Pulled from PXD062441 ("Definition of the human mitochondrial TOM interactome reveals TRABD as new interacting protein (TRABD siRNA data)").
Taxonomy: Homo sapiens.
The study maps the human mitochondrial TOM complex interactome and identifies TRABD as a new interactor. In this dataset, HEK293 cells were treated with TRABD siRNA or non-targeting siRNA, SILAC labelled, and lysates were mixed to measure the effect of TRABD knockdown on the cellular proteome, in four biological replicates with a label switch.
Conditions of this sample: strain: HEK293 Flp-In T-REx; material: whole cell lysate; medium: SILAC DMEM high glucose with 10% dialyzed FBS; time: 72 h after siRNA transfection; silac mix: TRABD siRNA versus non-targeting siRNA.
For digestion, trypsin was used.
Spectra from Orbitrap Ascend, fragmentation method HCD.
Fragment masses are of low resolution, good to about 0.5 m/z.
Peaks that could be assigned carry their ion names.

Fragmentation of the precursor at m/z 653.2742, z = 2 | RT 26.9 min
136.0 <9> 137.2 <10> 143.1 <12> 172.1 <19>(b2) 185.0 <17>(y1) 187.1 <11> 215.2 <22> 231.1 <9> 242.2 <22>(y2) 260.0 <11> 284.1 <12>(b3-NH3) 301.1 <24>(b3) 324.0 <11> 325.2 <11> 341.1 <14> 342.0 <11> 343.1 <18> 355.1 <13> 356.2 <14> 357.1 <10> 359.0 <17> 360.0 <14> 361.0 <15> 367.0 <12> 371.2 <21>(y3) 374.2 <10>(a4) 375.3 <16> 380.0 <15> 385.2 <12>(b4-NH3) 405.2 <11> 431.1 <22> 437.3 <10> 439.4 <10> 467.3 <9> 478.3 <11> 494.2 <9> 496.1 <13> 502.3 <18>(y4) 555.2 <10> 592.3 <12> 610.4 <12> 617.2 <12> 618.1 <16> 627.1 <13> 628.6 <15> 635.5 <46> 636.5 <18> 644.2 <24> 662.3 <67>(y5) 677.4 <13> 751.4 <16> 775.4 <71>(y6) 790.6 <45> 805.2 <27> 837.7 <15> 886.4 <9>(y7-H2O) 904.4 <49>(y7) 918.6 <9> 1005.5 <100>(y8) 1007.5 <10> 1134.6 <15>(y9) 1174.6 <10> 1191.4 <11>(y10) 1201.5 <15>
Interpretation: NGETELC(cam)MEGR(+10)
Confidence in the match: 99%
Modified residues: carbamidomethylation on C7 and a heavy SILAC label on R11; Chemical formula: C43[13C]6H82N12[15N]4O21S2; Calculated mass: 1304.5365 Da; Mass error: -2.0 ppm; Bonds covered: 10 of 10; Protein: Activator of 90 kDa heat shock protein ATPase homolog 1 (AHSA1, O95433); Species: Homo sapiens; Residues the ladder does not order: none